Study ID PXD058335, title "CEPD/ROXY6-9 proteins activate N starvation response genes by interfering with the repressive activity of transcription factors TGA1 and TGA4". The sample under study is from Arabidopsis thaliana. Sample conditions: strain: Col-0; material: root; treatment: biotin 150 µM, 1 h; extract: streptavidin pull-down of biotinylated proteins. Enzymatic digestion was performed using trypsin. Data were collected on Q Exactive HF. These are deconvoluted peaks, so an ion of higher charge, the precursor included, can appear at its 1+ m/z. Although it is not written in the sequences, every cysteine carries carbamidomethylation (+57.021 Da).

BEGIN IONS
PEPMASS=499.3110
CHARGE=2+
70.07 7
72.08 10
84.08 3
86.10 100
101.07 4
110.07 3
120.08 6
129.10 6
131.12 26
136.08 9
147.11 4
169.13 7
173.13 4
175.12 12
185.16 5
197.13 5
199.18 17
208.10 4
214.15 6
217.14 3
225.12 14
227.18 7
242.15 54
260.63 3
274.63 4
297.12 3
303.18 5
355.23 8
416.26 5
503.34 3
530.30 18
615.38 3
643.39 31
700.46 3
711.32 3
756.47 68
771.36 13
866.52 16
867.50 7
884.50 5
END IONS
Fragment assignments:
  175.12 y(1)
  303.18 y(2)
  416.26 y(3)
  530.30 y(4)
  643.39 y(5)
  756.47 y(6)
  242.15 b(2)
  355.23 b(3)
  867.50 y(7)-NH3
  225.12 b(2)-NH3
  214.15 a(2)
  199.18 int. LL-CO
  227.18 int. LL
  86.10 imm L/I
  101.07 imm Q
Assignment: LQLLNLQR
Probability: 99%
PTMs: none | Calculated mass: 996.6080 Da | Mass error: -0.6 ppm | Observed mass: 996.607 Da